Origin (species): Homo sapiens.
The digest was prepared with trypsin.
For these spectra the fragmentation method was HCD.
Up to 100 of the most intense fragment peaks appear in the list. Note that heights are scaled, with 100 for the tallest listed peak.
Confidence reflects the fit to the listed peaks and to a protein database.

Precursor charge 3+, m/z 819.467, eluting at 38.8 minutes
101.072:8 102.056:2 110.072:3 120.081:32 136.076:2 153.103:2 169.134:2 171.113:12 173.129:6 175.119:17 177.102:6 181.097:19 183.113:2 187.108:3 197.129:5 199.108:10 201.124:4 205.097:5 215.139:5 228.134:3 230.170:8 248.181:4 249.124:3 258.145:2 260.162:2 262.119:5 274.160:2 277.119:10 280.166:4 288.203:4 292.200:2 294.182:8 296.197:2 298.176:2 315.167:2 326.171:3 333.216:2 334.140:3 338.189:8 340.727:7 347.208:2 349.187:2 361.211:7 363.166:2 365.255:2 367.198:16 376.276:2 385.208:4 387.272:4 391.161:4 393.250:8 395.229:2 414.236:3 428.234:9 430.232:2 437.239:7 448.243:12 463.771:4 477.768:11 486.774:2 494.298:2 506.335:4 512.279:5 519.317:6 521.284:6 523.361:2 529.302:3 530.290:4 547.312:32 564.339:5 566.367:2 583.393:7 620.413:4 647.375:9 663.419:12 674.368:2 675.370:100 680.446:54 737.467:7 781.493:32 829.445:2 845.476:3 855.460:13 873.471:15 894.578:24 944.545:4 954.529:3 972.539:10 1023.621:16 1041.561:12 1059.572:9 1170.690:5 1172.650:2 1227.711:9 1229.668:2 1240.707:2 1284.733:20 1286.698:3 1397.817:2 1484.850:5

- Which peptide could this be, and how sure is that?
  {"(+229.16)-MSVQPTVSLGGFEITPPVVLR": "very high, 99%"}

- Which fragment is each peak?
  175.119,y1
288.203,y2
387.272,y3
583.393,y5
292.200,y5²⁺
680.446,y6
340.727,y6²⁺
781.493,y7
894.578,y8
1023.621,y9
1170.690,y10
1227.711,y11
1284.733,y12
1397.817,y13
1484.850,y14
361.211,b1
448.243,b2
547.312,b3
675.370,b4
873.471,b6
972.539,b7
1059.572,b8
1172.650,b9
1229.668,b10
1286.698,b11
566.367,y5-NH3
663.419,y6-NH3
430.232,b2-H2O
529.302,b3-H2O
855.460,b6-H2O
954.529,b7-H2O
1041.561,b8-H2O
333.216,a1
519.317,a3
647.375,a4
845.476,a6
944.545,a7
169.134,int. PV-CO
171.113,int. LG
173.129,int. TV-CO
177.102,int. GF-CO
181.097,int. PT-H2O
183.113,int. TV-H2O
187.108,int. SV
197.129,int. PV
199.108,int. PT
201.124,int. TV
205.097,int. GF
215.139,int. IT
228.134,int. VQ
249.124,int. FE-CO
258.145,int. SLG
262.119,int. GGF
277.119,int. FE
280.166,int. PTV-H2O
294.182,int. PPV
296.197,int. PVV
298.176,int. PTV
315.167,int. SVQ
334.140,int. GFE
385.208,int. PTVS
391.161,int. GGFE
393.250,int. PPVV
395.229,int. TPPV
506.335,int. PPVVL
101.072,imm(Q)
102.056,imm(E)
120.081,imm(F)
230.170,whole tag

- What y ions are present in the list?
  y1, y2, y3, y5, y6, y7, y8, y9, y10, y11, y12, y13 and y14.